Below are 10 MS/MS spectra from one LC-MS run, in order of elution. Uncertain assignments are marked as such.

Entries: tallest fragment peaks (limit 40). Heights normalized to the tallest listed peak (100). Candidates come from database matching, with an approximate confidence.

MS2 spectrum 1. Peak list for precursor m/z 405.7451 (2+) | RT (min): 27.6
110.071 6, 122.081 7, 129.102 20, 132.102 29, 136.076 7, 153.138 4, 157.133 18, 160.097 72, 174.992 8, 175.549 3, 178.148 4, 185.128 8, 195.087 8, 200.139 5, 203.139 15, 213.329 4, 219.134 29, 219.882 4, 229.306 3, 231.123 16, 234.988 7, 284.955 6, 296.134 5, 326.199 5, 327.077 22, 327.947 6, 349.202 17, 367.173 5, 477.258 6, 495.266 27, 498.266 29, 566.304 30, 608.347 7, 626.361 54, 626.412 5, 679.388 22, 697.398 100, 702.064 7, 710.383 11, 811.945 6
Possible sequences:
* IAKHGTAL, probability 0.90
Annotation:
* 697.40 = y7
* 626.36 = y6
* 498.27 = y5
* 132.10 = y1
* 679.39 = b7
* 157.13 = a2
* 349.20 = y7++
* 203.14 = y2
* 185.13 = b2
* 195.09 = internal HG
* 608.35 = b6
* 110.07 = H immonium
* 296.13 = internal HGT
* 367.17 = internal HGTA
* 200.14 = internal AK

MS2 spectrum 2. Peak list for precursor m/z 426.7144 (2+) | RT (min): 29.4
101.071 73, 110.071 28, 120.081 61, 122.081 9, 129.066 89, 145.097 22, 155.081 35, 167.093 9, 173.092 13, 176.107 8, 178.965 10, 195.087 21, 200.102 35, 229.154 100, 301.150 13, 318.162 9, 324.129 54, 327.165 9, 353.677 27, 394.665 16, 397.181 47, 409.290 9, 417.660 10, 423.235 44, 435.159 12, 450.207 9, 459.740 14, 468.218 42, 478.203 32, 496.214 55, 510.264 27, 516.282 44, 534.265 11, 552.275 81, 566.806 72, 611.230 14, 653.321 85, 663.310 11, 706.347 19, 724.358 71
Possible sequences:
* GAATEGHPL, probability 0.95
Annotation:
* 229.15 = y2
* 129.07 = b2
* 653.32 = y6
* 552.28 = y5
* 101.07 = a2
* 724.36 = y7
* 324.13 = internal EGH
* 423.24 = y4
* 155.08 = internal AT-H2O
* 200.10 = b3
* 110.07 = H immonium
* 353.68 = y7-H2O++
* 145.10 = internal AT-CO
* 195.09 = internal GH
* 706.35 = y7-H2O
* 301.15 = b4
* 173.09 = internal AT
* 534.27 = y5-H2O
* 327.17 = y6++
* 318.16 = y6-H2O++
* 167.09 = internal GH-CO

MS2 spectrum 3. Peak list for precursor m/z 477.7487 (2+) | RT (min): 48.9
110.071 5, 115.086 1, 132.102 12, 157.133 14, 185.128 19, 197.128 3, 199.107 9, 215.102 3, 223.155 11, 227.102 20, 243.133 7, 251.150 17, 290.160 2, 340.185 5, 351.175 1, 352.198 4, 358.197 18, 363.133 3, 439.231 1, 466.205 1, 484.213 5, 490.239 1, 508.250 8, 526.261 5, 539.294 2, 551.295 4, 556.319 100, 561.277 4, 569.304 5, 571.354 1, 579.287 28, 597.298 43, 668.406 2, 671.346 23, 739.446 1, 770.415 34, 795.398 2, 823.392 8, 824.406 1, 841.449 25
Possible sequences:
* HITSSAPEL, probability 0.95
Annotation:
* 597.30 = b6
* 579.29 = b6-H2O
* 358.20 = y3
* 251.15 = b2
* 132.10 = y1
* 223.16 = a2
* 823.39 = b8
* 508.25 = b5-H2O
* 243.13 = y2-H2O
* 569.30 = a6
* 526.26 = b5
* 340.19 = y3-H2O
* 110.07 = H immonium
* 352.20 = b3
* 795.40 = a8
* 439.23 = b4

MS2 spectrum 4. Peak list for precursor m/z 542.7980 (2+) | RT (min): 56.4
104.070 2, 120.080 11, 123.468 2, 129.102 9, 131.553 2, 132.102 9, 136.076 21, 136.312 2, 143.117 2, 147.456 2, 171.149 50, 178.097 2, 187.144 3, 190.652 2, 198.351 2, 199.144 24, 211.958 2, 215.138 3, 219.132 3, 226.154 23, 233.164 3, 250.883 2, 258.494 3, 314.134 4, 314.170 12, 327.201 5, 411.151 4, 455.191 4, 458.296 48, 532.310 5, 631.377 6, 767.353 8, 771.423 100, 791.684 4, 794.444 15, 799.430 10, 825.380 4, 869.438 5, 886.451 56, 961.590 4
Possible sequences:
* VVDPTDPKTL, probability 0.90
Annotation:
* 771.42 = y7
* 886.45 = y8
* 171.15 = a2
* 458.30 = y4
* 199.14 = b2
* 226.15 = internal PK
* 314.17 = b3
* 132.10 = y1
* 327.20 = internal PKT
* 314.13 = internal DPT
* 215.14 = y2-H2O

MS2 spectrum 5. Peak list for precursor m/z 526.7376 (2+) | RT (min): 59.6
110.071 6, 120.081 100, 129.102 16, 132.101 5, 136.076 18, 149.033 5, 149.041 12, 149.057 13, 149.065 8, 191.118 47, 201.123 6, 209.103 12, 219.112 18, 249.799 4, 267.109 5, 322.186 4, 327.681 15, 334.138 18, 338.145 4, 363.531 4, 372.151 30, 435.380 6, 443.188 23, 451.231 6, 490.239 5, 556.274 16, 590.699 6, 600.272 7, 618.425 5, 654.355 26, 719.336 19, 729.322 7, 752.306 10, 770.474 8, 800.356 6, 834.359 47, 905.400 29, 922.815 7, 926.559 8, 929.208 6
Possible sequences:
* FADYLAHES, probability 0.98
Annotation:
* 120.08 = F immonium
* 191.12 = a2
* 834.36 = y7
* 372.15 = y3
* 905.40 = y8
* 443.19 = y4
* 719.34 = y6
* 334.14 = b3
* 219.11 = b2
* 136.08 = Y immonium
* 556.27 = y5
* 209.10 = internal AH
* 110.07 = H immonium
* 451.23 = internal LAHE
* 267.11 = internal HE
* 338.15 = internal AHE
* 322.19 = internal LAH

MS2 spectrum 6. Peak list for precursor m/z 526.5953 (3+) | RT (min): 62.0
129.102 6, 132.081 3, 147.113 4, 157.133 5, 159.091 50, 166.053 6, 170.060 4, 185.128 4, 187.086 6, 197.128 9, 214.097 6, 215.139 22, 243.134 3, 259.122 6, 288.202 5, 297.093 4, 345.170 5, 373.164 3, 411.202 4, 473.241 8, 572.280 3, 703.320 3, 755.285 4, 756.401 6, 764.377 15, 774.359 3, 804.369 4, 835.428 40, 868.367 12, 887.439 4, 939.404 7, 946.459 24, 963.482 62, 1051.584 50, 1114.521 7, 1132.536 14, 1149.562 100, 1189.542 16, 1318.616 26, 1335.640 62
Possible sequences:
* ELWWQAERASSSK, probability 0.99
Annotation:
* 1149.56 = y10
* 963.48 = y9
* 1335.64 = y11
* 159.09 = W immonium
* 835.43 = y8
* 1318.62 = y11-NH3
* 946.46 = y9-NH3
* 215.14 = a2
* 1132.54 = y10-NH3
* 473.24 = y9-H2O++
* 129.10 = y1-H2O
* 345.17 = internal WW-CO
* 411.20 = b3-H2O
* 147.11 = y1
* 373.16 = internal WW
* 243.13 = b2
Likely co-fragmented peptide: LAISHYAMM[Oxidation] (2+, m/z 526.75): y1 166.05, b2 185.13, y2 297.09, y6 755.29, b7 756.40, y7 868.37, b8 887.44, y8 939.40

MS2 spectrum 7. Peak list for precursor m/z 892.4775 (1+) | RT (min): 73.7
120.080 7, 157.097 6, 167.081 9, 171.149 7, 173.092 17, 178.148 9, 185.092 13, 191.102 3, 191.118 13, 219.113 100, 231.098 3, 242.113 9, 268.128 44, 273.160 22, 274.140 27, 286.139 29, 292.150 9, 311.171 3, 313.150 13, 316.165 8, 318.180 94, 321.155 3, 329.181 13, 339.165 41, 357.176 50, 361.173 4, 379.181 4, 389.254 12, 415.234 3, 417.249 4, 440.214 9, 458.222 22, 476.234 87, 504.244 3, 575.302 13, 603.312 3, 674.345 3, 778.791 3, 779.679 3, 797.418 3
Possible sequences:
* FAVVPSTAT, probability 0.98
Annotation:
* 219.11 = b2
* 318.18 = b3
* 476.23 = y5
* 357.18 = internal PSTA
* 268.13 = internal PST-H2O
* 286.14 = internal PST
* 274.14 = y3-H2O
* 458.22 = y5-H2O
* 173.09 = y2-H2O
* 185.09 = internal PS
* 575.30 = y6
* 191.12 = a2
* 389.25 = a4
* 167.08 = internal PS-H2O
* 292.15 = y3
* 120.08 = F immonium
* 157.10 = internal PS-CO
* 361.17 = y4-H2O
* 417.25 = b4
* 379.18 = y4
* 191.10 = y2

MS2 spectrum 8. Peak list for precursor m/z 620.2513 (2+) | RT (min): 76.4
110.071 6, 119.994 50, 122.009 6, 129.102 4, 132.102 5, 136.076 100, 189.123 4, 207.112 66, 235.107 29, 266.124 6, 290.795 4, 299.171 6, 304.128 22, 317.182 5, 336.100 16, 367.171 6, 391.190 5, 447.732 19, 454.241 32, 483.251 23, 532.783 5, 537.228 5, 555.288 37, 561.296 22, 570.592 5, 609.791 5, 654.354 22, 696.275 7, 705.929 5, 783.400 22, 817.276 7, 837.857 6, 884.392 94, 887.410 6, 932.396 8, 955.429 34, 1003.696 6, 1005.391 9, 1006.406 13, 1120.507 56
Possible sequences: not identified

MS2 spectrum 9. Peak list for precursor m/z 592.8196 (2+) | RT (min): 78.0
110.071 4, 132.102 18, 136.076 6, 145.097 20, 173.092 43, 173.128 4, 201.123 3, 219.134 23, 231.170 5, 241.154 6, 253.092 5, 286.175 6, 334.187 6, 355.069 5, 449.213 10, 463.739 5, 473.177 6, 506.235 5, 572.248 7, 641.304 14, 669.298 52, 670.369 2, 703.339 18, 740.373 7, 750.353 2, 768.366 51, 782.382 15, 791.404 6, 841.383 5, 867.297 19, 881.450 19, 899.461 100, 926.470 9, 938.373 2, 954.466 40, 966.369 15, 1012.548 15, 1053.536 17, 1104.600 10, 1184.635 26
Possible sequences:
* TAIPVHDGYVL, probability 0.98
Annotation:
* 899.46 = y8
* 669.30 = internal PVHDGY
* 173.09 = b2
* 954.47 = b9
* 1184.64 = precursor
* 145.10 = a2
* 881.45 = y8-H2O
* 703.34 = y6
* 132.10 = y1
* 1053.54 = b10
* 1012.55 = y9
* 449.21 = internal PVHD
* 926.47 = a9
* 473.18 = internal HDGY
* 136.08 = Y immonium
* 334.19 = internal PVH
* 791.40 = b8
* 286.18 = b3
* 231.17 = y2
* 253.09 = internal HD
* 506.24 = internal PVHDG
* 110.07 = H immonium

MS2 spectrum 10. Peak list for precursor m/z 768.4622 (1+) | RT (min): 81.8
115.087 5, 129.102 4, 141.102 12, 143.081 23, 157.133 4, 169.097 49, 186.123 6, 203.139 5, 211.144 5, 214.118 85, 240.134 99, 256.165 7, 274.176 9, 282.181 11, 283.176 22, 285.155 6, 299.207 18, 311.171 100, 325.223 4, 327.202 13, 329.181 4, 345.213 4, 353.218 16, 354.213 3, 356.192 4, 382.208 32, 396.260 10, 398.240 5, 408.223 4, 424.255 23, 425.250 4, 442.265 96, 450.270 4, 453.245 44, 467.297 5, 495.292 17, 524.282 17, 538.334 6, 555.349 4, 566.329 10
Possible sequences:
* AAALPAAAL, probability 0.95
Annotation:
* 311.17 = internal PAAA
* 240.13 = internal PAA
* 442.27 = y5
* 214.12 = b3
* 424.26 = b5
* 143.08 = b2
* 299.21 = a4
* 495.29 = b6
* 353.22 = internal AALP
* 327.20 = b4
* 282.18 = internal ALP
* 566.33 = b7
* 396.26 = a5
* 274.18 = y3
* 256.17 = y3-H2O
* 538.33 = a7
* 186.12 = a3
* 467.30 = a6
* 203.14 = y2
* 115.09 = a2
* 555.35 = y6
* 345.21 = y4

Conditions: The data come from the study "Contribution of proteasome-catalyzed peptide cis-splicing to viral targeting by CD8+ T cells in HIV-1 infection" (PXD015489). The sample material stems from Homo sapiens. Experimental condition: strain: CD4.221 HLA-C*03:03 transfectant; material: B cell line cells; treatment: HIV-1 NL4-3 infection; extract: HLA class I-bound peptides (W6/32 immunoprecipitation). Data were acquired on peptides that had not been treated with a protease. Which instrument? Orbitrap Fusion Lumos.